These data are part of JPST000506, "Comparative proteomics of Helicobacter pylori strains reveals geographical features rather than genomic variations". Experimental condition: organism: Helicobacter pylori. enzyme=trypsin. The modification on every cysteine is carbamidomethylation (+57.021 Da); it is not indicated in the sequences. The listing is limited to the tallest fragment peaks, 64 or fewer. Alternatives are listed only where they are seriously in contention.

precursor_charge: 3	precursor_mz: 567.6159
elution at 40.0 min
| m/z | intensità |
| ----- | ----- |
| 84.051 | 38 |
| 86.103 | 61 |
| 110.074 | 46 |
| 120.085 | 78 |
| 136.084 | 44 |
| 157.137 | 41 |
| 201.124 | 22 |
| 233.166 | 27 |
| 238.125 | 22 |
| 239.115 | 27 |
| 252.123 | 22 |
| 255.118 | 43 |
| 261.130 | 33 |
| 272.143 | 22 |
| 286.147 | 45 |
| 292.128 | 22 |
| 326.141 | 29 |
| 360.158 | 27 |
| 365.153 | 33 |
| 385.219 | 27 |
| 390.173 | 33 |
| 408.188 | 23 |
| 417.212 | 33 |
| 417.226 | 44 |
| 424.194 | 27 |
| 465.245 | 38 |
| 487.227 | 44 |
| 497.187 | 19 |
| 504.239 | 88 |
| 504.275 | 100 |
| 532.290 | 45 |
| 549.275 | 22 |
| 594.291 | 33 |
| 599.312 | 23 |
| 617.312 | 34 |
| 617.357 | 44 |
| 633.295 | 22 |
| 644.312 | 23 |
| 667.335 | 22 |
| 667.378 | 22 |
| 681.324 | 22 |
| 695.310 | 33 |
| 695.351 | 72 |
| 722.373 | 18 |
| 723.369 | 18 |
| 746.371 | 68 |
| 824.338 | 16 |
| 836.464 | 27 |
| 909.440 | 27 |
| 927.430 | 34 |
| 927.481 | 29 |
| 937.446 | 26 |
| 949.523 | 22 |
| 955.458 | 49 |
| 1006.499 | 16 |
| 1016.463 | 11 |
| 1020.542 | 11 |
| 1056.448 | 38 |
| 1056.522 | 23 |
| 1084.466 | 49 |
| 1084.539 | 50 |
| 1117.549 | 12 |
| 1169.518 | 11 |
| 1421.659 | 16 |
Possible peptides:
- FLDRYPYELSGGQR	secure
Elemental formula: C77H113N21O23 | Calculated mass: 1699.8318 Da | Explained intensity: 42% | Bond coverage: 7 of 13 | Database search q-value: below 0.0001 | Neutral mass: 1699.826 Da
Fragment ions: 417.226 = y4 | 504.239 = y5 +S | 617.357 = y6 +L | 746.371 = y7 +E | 909.440 = y8 +Y | 1006.499 = y9 +P | 1169.518 = y10 +Y | 532.290 = b4 | 695.351 = b5 +Y | 955.458 = b7 +PY | 1084.539 = b8 +E | 599.312 = b9(2+) +L | 286.147 = y2-NH3 | 487.227 = y5-NH3 | 937.446 = b7-H2O | 120.085 = a1 | 233.166 = a2 | 927.481 = a7 | 1056.522 = a8 | 385.219 = internal LDR | 390.173 = internal PYE | 424.194 = internal YPY